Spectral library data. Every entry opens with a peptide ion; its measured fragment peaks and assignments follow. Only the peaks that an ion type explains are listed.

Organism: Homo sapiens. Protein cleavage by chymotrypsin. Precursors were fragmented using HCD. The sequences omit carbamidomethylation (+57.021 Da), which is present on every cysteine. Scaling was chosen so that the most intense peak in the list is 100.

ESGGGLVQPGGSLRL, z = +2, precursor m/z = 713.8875
699.415 100 (y7) | 827.473 47 (y8) | 926.542 36 (y9) | 370.136 22 (b5-18) |
483.220 19 (b6-18) | 582.288 8 (b7-18) | 473.235 7 (a6) | 810.448 7 (y8-17) |
501.231 7 (b6) | 183.112 6 (SL-18 internal) | 1096.650 5 (y11) | 1039.624 5 (y10) |
809.463 5 (y8-18) | 682.389 4 (y7-17) | 600.299 4 (b7) | 1210.690 4 (y13) |
201.123 4 (SL internal) | 313.114 3 (b4-18) | 602.362 3 (y6) | 285.156 3 (GGGL internal) |
728.356 3 (b8) | 572.303 3 (a7) | 228.134 3 (VQ internal)
Certainty: 99%